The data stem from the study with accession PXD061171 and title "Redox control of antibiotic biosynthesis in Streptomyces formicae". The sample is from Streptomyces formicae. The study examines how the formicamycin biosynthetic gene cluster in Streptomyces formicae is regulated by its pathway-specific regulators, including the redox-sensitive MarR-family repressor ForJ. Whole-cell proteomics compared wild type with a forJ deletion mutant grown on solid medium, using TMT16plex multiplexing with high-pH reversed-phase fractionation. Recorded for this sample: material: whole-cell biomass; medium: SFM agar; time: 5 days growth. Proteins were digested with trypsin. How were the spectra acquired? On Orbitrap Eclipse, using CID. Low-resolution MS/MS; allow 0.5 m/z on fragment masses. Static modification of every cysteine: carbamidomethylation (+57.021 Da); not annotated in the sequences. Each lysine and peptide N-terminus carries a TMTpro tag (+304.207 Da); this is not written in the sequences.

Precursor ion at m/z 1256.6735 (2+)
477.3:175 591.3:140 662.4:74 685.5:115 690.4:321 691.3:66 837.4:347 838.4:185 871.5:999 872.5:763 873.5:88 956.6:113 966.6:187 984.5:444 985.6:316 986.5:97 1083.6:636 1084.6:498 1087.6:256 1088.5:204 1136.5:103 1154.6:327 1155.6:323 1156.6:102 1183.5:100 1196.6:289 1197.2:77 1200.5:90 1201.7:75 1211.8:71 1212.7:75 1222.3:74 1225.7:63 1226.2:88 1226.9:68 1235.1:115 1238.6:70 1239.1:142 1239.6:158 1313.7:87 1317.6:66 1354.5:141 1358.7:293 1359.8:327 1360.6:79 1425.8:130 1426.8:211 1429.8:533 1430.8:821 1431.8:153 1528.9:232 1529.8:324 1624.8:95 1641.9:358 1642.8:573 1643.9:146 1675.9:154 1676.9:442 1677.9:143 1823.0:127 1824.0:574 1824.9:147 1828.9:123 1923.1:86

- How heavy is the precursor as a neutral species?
  It is 2511.332 Da, since (m/z − 1.00728) × 2 gives that value.

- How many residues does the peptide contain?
  Peptide length = 21 residues.

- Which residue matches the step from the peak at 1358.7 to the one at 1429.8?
  The observed gap, 71.1, agrees with the residue mass of alanine (A), 71.0.

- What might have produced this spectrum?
  GDNVFFVATGITDGELLQGVR (confidence 99%)

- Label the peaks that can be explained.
  477.3 b2 | 591.3 b3 | 662.4 a4 | 685.5 y6 | 690.4 b4 | 691.3 b4 iso1 | 837.4 b5 | 838.4 b5 iso1 | 871.5 y8 | 956.6 a6 | 966.6 b6-H2O | 984.5 b6 | 985.6 b6 iso1 | 1083.6 b7 | 1084.6 b7 iso1 | 1087.6 y10 | 1088.5 y10 iso1 | 1136.5 b8-H2O | 1154.6 b8 | 1238.6 b9-NH3 | 1358.7 y13 | 1425.8 b11 | 1429.8 y14 | 1528.9 y15 | 1624.8 b13-NH3 | 1641.9 b13 | 1675.9 y16 | 1823.0 y17 | 1923.1 b16-H2O

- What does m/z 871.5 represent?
  The ion y8 gives the peak at m/z 871.5; it corresponds to the last 8 residues (GELLQGVR), charge 1+.

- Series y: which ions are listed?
  y6, y8, y10, y13, y14, y15, y16 and y17.

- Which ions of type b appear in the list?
  b2, b3, b4, b5, b6, b7, b8, b11 and b13.

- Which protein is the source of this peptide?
  Fructose-1,6-bisphosphatase (KY5_5173c, A0A291QEP9), residues 279 to 299.